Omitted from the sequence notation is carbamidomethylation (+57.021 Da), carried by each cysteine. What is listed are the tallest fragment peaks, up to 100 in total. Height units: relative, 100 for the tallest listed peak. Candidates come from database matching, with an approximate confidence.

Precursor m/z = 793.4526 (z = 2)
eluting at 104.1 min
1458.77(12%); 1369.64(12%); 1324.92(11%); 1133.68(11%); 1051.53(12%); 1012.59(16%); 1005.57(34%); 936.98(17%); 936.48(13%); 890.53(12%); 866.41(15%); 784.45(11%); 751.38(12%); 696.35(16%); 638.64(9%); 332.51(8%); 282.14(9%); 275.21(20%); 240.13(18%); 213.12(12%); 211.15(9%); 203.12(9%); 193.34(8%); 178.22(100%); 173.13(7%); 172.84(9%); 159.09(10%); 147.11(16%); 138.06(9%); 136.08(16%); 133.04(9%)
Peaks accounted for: 147.11 [y1], 275.21 [y2], 890.53 [y7], 1005.57 [y8], 1133.68 [y9], 696.35 [b6], 1051.53 [b9], 784.45 [prec-H2O(2+)]
Interpretation: [-17.0265]-QLVEKDLQNFLKK - 0.99
Formula: C73H120N18O21
Precursor error: +2.0 ppm
Intensity explained: 27%
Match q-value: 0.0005
Source protein: Protein S100 (S100A9, F7F8G8)
Location: 39-51
Measured neutral mass: 1584.891 Da

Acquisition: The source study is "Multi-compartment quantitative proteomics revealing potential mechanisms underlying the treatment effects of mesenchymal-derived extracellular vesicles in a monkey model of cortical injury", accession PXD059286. The material is from Macaca mulatta. Conditions of this sample: material: depleted plasma; health: cortical injury of primary motor cortex; time: 14 days after injury (before second infusion). Digestion was done with trypsin. For these measurements the instrument was Orbitrap Fusion Lumos and fragmentation was done by HCD.